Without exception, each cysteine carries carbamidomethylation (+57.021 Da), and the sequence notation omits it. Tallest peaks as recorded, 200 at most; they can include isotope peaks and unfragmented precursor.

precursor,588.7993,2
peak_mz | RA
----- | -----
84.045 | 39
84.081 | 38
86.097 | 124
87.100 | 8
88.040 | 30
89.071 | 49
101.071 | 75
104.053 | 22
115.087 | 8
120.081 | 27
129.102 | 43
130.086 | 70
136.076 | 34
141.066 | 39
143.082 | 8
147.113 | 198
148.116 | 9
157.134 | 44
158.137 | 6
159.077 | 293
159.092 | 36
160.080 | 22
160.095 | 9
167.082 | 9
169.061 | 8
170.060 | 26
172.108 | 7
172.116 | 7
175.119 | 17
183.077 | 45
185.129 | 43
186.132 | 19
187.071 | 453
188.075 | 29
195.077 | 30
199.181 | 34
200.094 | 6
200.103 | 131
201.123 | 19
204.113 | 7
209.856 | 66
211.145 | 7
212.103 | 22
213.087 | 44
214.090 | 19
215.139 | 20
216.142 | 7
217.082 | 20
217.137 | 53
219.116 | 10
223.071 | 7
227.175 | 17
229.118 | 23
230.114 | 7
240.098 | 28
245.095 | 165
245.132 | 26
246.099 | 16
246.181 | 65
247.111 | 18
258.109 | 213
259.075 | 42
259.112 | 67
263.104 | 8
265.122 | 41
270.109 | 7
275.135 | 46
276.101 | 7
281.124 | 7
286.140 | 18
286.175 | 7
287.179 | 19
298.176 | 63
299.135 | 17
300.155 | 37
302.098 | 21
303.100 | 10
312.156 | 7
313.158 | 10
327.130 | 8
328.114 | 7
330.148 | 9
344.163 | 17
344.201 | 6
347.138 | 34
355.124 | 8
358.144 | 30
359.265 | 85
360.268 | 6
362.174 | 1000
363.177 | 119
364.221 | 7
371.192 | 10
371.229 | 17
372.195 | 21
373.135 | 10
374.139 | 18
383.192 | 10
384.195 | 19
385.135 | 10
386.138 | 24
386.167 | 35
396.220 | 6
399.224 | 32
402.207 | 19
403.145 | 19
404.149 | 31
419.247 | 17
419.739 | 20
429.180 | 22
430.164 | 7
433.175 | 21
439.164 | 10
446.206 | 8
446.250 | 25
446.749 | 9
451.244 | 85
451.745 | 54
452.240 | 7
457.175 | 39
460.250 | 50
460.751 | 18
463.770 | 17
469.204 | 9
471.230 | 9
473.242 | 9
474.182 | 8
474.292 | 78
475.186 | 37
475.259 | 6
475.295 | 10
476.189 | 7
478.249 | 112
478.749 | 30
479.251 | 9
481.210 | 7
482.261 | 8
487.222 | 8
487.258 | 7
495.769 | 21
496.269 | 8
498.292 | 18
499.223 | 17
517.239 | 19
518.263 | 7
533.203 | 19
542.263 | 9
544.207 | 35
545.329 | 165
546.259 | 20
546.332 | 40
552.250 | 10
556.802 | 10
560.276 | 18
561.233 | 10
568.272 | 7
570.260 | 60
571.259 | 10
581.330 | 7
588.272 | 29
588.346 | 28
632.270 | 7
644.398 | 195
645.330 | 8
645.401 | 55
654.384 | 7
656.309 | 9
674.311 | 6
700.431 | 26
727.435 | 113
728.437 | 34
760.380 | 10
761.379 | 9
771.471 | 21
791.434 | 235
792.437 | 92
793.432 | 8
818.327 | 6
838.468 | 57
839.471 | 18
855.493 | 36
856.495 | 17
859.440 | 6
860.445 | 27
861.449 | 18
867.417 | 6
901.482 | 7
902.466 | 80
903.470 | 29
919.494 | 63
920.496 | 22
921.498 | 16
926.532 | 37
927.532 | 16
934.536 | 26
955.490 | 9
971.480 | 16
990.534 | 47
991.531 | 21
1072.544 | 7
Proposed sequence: DAAQM(ox)VADLVK (confident)
Mods: oxidation on M5
Calculated mass: 1175.5856 Da
Matched intensity: 53%
Backbone bonds with an ion: 9 of 10
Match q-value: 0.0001
Species: Synechocystis sp.
Order not shown by the fragments: D1-A2
Annotated peaks: 147.113 = y1+ | 246.181 = y2+ | 359.265 = y3+ | 474.292 = y4+ | 545.329 = y5+ | 644.398 = y6+ | 791.434 = y7+ | 396.220 = y7++ | 919.494 = y8+ | 460.250 = y8++ | 990.534 = y9+ | 495.769 = y9++ | 187.071 = b2+ | 258.109 = b3+ | 386.167 = b4+ | 533.203 = b5+ | 632.270 = b6+ | 818.327 = b8+ | 129.102 = y1-H2O+ | 130.086 = y1-NH3+ | 727.435 = y7-CH4SO+ | 364.221 = y7-CH4SO++ | 855.493 = y8-CH4SO+ | 901.482 = y8-H2O+ | 902.466 = y8-NH3+ | 451.244 = y8-H2O++ | 926.532 = y9-CH4SO+ | 463.770 = y9-CH4SO++ | 487.258 = y9-NH3++ | 169.061 = b2-H2O+ | 240.098 = b3-H2O+ | 469.204 = b5-CH4SO+ | 568.272 = b6-CH4SO+ | 867.417 = b9-CH4SO+ | 88.040 = a1+ | 159.077 = a2+ | 230.114 = a3+ | 556.802 = prec-CH4SO++ | 115.087 = internal AA-CO | 143.082 = internal AA | 172.108 = internal AQ-CO | 200.103 = internal AQ | 201.123 = internal DL-CO | 219.116 = internal M(ox)V-CO | 229.118 = internal DL | 247.111 = internal M(ox)V | 276.101 = internal QM(ox) | 286.140 = internal VAD | 300.155 = internal ADL | 347.138 = internal AQM(ox) | 399.224 = internal VADL | 433.175 = internal M(ox)VAD | 446.206 = internal AQM(ox)V | 84.045 = Imm-Q-NH3 | 84.081 = Imm-K-NH3 | 86.097 = Imm-L/I | 101.071 = Imm-Q | 104.053 = Imm-M | 87.100 = Imm-L/I iso1 | 148.116 = y1+ iso1 | 160.080 = a2+ iso1 | 188.075 = b2+ iso1 | 259.112 = b3+ iso1 | 360.268 = y3+ iso1 | 451.745 = y8-H2O++ iso1 | 460.751 = y8++ iso1 | 475.295 = y4+ iso1 | 496.269 = y9++ iso1 | 546.332 = y5+ iso1 | 645.401 = y6+ iso1 | 728.437 = y7-CH4SO+ iso1 | 792.437 = y7+ iso1 | 856.495 = y8-CH4SO+ iso1 | 903.470 = y8-NH3+ iso1 | 920.496 = y8+ iso1 | 921.498 = y8+ iso2 | 927.532 = y9-CH4SO+ iso1 | 991.531 = y9+ iso1

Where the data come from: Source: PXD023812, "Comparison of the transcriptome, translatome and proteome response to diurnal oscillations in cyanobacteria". Species of origin: Synechocystis sp. PCC 6803 substr. GT-I. The proteins were cleaved with trypsin. Instrument: Q Exactive HF; fragmentation: HCD.